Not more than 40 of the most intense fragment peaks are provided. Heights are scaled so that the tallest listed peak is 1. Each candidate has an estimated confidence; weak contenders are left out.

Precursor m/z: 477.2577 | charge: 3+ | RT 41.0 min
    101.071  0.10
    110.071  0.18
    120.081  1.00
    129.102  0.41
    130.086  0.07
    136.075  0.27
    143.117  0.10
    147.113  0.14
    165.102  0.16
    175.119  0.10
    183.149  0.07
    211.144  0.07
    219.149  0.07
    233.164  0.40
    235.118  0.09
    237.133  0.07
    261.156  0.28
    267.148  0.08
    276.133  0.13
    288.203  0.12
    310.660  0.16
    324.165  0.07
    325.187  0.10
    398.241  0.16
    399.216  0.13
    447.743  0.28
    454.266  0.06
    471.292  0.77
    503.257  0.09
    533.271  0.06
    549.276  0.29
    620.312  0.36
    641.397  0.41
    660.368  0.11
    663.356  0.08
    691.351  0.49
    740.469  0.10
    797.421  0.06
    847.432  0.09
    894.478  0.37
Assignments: 101.071 = imm. Q | 110.071 = imm. H | 120.081 = imm. F | 129.102 = y1-H2O | 130.086 = y1-NH3 | 147.113 = y1 | 233.164 = a2 | 261.156 = b2 | 399.216 = y7++ | 447.743 = y8++ | 503.257 = y9-NH3++ | 660.368 = y6 | 797.421 = y7 | 894.478 = y8
ID: LFFQPHQVGQTK
Estimated confidence: 90%
Chemical formula: C67H100N18O17
Theoretical neutral mass: 1428.7514 Da
Mass error: -0.1 ppm
Share of listed intensity explained: 44%
Source protein: Ubiquitin-like modifier-activating enzyme 5 (100116228, A0A7M7IU94)
Species: Nasonia vitripennis
Precursor neutral mass: 1428.751 Da
Order not fixed by the main ion series: L1-F2, F3-Q4, Q7-T11
Probable co-eluting peptide: HVSPAGAAVGIPLNK, charge 3, m/z 477.61; its peaks: 237.133 = b2 | 324.165 = b3 | 471.292 = y4 | 549.276 = b6 | 620.312 = b7 | 641.397 = y6 | 691.351 = b8 | 740.469 = y7

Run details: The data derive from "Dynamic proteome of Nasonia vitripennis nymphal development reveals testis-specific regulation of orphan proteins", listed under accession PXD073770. Biological source: Nasonia vitripennis. Proteolysis was carried out with trypsin. Data acquired on Q Exactive HF.